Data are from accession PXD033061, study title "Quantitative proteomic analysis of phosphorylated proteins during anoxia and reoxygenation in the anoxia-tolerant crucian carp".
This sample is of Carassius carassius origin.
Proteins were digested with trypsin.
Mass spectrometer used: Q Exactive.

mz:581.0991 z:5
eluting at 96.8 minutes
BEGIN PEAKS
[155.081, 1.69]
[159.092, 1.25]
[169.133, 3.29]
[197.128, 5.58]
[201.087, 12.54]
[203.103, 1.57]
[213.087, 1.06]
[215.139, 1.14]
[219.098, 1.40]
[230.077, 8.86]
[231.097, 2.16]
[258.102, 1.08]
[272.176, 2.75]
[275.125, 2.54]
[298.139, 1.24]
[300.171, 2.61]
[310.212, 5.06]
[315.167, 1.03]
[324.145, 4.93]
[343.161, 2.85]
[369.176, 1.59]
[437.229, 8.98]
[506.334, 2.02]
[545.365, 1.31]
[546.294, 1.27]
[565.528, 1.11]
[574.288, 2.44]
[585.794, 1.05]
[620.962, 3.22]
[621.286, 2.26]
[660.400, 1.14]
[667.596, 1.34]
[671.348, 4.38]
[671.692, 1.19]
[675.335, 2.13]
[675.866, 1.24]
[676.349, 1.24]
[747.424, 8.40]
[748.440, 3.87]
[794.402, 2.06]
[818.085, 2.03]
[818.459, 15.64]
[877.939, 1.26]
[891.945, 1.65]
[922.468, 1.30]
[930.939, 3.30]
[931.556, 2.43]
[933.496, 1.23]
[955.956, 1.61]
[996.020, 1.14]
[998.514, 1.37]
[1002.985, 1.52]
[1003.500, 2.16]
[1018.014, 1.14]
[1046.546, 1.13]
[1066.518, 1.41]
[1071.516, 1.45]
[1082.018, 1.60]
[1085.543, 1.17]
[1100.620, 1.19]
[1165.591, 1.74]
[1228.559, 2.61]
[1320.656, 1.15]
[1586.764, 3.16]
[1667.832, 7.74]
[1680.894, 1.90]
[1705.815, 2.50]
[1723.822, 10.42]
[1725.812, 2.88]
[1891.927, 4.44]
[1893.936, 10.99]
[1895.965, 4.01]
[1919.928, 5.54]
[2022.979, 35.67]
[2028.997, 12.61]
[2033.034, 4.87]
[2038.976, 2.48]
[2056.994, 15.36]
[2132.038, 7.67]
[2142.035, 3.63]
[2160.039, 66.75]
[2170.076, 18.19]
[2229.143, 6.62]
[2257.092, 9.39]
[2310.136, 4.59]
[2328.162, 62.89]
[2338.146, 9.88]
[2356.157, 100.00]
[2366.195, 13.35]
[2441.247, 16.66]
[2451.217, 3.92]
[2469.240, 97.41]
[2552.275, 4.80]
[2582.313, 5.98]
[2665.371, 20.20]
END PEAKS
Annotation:
b19: 2356.157
b20: 2469.240
b17: 2160.039
a19: 2328.162
b16: 2022.979
b22-H2O: 2665.371
a20: 2441.247
y2-H2O: 201.087
b15: 1893.936
b19-H2O: 2338.146
b18: 2257.092
b3: 437.229
b13: 1667.832
a17: 2132.038
b21: 2582.313
PV internal: 197.128
PVL internal: 310.212
WH internal: 324.145
b20-H2O: 2451.217
b17-H2O: 2142.035
PV-CO internal: 169.133
a2: 272.176
b2: 300.171
b9: 1228.559
HH internal: 275.125
b4: 574.288
TE internal: 231.097
b5: 675.335
TE-CO internal: 203.103
b16-H2O²⁺: 1002.985
b17-H2O²⁺: 1071.516
y2: 219.098
a4: 546.294
W immonium: 159.092
APE internal: 298.139
LT internal: 215.139
TE-H2O internal: 213.087
Sequences that fit:
  IWHHTFYNELRVAPEEHPVLLTEA 99%
Modifications: none; Error: -0.6 ppm; Order not fixed by the main ion series: I1-W2, F6-E9, L10-A13, P14-E15, E23-A24